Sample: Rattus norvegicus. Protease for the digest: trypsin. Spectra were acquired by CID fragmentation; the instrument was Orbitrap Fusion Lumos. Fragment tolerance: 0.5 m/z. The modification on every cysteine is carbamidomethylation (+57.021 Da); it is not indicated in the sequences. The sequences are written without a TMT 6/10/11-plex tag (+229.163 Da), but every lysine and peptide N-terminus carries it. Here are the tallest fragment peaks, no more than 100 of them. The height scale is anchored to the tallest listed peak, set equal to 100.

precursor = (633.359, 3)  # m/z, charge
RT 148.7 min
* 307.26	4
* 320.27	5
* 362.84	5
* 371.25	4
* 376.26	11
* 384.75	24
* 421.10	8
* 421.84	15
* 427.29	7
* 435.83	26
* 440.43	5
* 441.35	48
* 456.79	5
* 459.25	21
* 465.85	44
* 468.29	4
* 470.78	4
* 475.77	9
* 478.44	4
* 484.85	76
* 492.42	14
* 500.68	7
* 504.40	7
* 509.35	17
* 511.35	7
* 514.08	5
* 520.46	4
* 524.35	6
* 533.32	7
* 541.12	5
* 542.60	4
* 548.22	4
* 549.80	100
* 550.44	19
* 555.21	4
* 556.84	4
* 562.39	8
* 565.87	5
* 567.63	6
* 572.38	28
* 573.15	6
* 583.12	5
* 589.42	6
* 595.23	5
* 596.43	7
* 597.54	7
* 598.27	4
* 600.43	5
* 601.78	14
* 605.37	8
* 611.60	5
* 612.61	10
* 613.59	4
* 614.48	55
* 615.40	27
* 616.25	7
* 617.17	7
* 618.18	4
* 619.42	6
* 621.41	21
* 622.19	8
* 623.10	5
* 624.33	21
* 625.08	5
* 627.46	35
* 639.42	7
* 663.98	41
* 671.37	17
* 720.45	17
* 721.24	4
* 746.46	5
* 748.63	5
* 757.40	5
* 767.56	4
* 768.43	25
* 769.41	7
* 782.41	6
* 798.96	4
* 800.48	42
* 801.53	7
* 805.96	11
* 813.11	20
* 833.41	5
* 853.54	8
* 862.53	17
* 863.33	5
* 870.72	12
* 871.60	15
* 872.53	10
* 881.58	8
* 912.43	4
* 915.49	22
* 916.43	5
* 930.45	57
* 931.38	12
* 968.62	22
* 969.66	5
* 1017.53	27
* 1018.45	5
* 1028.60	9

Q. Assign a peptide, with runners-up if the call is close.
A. RVQQEIDEVIGQVR
Match confidence: 0.99
Other contenders: n/a

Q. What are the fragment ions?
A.
mz,ion
459.25,y4
572.38,y5
671.37,y6
800.48,y7
915.49,y8
1028.60,y9
435.83,b5++
492.42,b6++
549.80,b7++
614.48,b8++
663.98,b9++
720.45,b10++
813.11,b12++
862.53,b13++
468.29,b2-NH3
627.46,precursor-H2O+++
801.53,y7 iso1
916.43,y8 iso1

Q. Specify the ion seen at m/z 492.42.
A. m/z 492.42 is due to b6++, that is, the first 6 residues (RVQQEI), charge 2+.

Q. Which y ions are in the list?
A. y4, y5, y6, y7, y8 and y9.